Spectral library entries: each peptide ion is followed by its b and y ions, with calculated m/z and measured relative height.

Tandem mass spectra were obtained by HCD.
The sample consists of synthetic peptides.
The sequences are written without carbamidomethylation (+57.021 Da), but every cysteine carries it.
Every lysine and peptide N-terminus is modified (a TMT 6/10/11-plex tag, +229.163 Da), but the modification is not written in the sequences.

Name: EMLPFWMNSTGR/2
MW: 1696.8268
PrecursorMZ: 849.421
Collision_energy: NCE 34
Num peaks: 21
175.119 15 y1
232.140 5 y2
333.188 6 y3
359.213 73 b1
420.220 8 y4
490.253 100 b2
534.263 8 y5
548.256 2 y9++
603.337 93 b3
665.304 9 y6
700.390 4 b4
847.459 29 b5
851.383 9 y7
998.451 5 y8
1033.538 11 b6
1095.504 67 y9
1164.578 5 b7
1208.588 12 y10
1278.621 3 b8
1339.629 15 y11
1523.722 3 b11

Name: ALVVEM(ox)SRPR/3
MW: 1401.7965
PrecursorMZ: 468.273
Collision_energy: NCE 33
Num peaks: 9
175.119 22 y1
258.156 22 y4++
272.172 33 y2
301.207 11 b1
331.674 22 y5++
414.291 44 b2
513.360 100 b3
612.428 33 b4
741.471 22 b5

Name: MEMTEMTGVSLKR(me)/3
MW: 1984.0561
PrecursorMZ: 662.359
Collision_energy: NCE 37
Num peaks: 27
189.135 98 y1
330.242 10 y3++
361.211 43 b1
373.758 8 y4++
423.292 6 y5++
451.803 19 y6++
490.253 62 b2
502.327 16 y7++
567.847 40 y8++
621.294 39 b3
632.368 17 y9++
682.892 25 y10++
722.341 39 b4
746.509 27 y4
748.412 38 y11++
812.934 35 y12++
845.577 10 y5
851.384 100 b5
898.972 21 b12++
902.598 28 y6
982.424 25 b6
1003.646 26 y7
1083.472 7 b7
1134.687 16 y8
1140.494 25 b8
1263.729 7 y9
1364.777 10 y10

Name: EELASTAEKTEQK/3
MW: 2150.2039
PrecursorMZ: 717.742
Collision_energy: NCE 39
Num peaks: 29
359.213 67 b1
376.276 56 y1
488.255 100 b2
504.334 44 y2
546.345 41 y5++
601.339 52 b3
610.866 15 y6++
633.377 26 y3
646.385 17 y7++
672.377 43 b4
696.909 13 y8++
709.401 20 b9++
734.425 39 y4
740.425 20 y9++
759.409 20 b5
759.924 9 b10++
775.943 24 y10++
824.446 19 b11++
832.485 20 y11++
860.456 11 b6
888.475 9 b12++
897.006 19 y12++
931.493 9 b7
1060.536 15 b8
1091.682 6 y5
1220.725 4 y6
1291.762 2 y7
1392.810 4 y8
1479.842 2 y9

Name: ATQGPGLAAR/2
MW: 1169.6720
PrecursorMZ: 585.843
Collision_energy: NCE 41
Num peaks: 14
175.119 88 y1
246.156 11 y2
301.207 44 b1
317.193 11 y3
402.255 24 b2
530.314 30 b3
584.352 24 y6
587.335 65 b4
641.373 38 y7
741.409 100 b6
769.432 21 y8
854.493 36 b7
870.479 49 y9
925.530 21 b8

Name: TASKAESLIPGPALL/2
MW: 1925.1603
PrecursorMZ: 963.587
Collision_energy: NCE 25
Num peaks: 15
413.276 6 y4
470.297 1 y5
567.350 100 y6
623.874 10 b8++
680.416 52 b9++
728.942 4 b10++
757.453 7 b11++
841.498 15 b13++
898.040 20 b14++
917.582 1 b5
1046.625 2 b6
1133.657 1 b7
1246.741 12 b8
1359.825 65 b9
1513.899 1 b11